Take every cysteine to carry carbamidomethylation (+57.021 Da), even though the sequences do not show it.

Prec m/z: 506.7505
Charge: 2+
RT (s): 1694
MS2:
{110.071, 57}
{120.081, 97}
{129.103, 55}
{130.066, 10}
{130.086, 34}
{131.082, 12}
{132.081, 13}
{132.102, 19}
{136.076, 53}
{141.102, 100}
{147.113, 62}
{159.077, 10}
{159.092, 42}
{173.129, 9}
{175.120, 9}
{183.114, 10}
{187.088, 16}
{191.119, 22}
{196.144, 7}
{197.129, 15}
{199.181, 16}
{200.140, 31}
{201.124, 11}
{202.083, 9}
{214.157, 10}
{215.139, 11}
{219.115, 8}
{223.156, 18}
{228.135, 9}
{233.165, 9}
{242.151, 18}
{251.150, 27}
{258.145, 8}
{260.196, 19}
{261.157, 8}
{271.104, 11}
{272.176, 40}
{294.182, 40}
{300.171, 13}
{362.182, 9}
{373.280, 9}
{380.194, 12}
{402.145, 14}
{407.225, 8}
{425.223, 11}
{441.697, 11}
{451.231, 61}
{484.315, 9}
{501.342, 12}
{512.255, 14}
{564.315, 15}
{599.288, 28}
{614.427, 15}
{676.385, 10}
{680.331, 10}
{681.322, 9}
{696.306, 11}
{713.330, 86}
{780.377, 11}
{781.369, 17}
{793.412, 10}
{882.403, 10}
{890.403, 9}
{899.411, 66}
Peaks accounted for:
120.081 → Imm-F
129.103 → y1-H2O
130.086 → y1-NH3
147.113 → y1
159.092 → Imm-W
272.176 → a2
294.182 → y2
300.171 → b2
425.223 → y3
441.697 → y7-NH3 2+
512.255 → y4
599.288 → y5
696.306 → y6-NH3
713.330 → y6
899.411 → y7
Interpretation: IWNSSMFK, 0.99
PTMs: none
Monoisotopic mass: 1011.4848 Da
Error: +1.6 ppm
Matched intensity: 42%
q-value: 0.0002
Measured neutral mass: 1011.486 Da
Looks chimeric with: HIEAINNDIQIIK (3+), giving b2 251.150, y2 260.196, y3 373.280, b3 380.194, b4 451.231, y4 501.342, b5 564.315, y5 614.427

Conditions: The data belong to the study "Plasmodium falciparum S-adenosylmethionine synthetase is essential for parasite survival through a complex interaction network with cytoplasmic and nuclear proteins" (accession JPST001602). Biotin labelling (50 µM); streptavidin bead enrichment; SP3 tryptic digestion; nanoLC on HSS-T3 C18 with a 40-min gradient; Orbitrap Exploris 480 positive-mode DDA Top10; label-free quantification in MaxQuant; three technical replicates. The peptides come from proteins digested with trypsin. Spectra were acquired by HCD fragmentation.